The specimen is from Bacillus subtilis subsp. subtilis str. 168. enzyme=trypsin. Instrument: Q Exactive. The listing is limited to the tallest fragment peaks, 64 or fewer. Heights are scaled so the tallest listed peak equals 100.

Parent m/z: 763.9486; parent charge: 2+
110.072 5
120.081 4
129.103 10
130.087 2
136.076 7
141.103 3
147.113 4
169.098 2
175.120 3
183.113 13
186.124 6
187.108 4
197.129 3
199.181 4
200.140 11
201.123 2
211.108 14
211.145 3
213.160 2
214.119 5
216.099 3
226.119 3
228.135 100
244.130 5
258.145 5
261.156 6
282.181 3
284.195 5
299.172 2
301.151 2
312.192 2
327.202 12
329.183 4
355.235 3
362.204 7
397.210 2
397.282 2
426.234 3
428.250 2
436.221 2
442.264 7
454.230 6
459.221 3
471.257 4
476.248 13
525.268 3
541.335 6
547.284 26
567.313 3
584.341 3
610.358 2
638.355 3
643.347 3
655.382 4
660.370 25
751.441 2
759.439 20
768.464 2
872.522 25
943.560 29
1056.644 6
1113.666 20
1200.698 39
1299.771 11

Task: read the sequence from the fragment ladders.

For the precursor at m/z 763.9486 in charge state 2+, the neutral mass is 1525.883 Da.

Starting from water plus a proton (19.018), the y series reads from the C-terminus:
y1 147.113: +128.095 = K
y2 261.156: +114.043 = N
y3 362.204: +101.048 = T
y4 476.248: +114.044 = N
y5 547.284: +71.036 = A
y6 660.370: +113.086 = L/I
y7 759.439: +99.069 = V
y8 872.522: +113.083 = L/I
y9 943.560: +71.038 = A
y10 1056.644: +113.084 = L/I
y11 1113.666: +57.022 = G
y12 1200.698: +87.032 = S
y13 1299.771: +99.073 = V
Between the last y ion and the whole peptide (MH+): 227.12 = a mass that would fit A + R, or L/I + N, or Q + V

Starting from a proton (1.007), the b series reads from the N-terminus:
b2 228.135: +227.128 = a mass that would fit A + R, or L/I + N, or Q + V
b3 327.202: +99.067 = V
b5 471.257: +144.055 = a mass that would fit G + S
b6 584.341: +113.084 = L/I
b7 655.382: +71.041 = A
b8 768.464: +113.082 = L/I

That gives (227.128 Da)VSGLALVLANTNK; these steps do not settle the rest. Mass does not tell L from I, so L stands for either.

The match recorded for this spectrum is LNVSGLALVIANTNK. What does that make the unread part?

227.128: LN, 227.127 by calculation
Its calculated mass is 1525.883 Da, and the precursor gives 1525.883.

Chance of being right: 0.98
Fragment assignments: 129.103 y1-H2O; 130.087 y1-NH3; 147.113 y1; 169.098 int VS-H2O; 186.124 int NV-CO; 187.108 int VS; 200.140 a2; 211.108 b2-NH3; 213.160 int LV; 214.119 int NV; 216.099 int NT; 228.135 b2; 244.130 y2-NH3; 258.145 int SGL; 261.156 y2; 284.195 int ALV; 299.172 int IAN; 301.151 int NVS; 327.202 b3; 329.183 int SGLA; 355.235 int GLAL; 362.204 y3; 397.210 b4-NH3; 397.282 int LALV; 428.250 y8-NH3^2+; 454.230 b5-NH3; 459.221 y4-NH3; 471.257 b5; 476.248 y4; 547.284 y5; 567.313 b6-NH3; 584.341 b6; 638.355 b7-NH3; 643.347 y6-NH3; 655.382 b7; 660.370 y6; 751.441 b8-NH3; 759.439 y7; 768.464 b8; 872.522 y8; 943.560 y9; 1056.644 y10; 1113.666 y11; 1200.698 y12; 1299.771 y13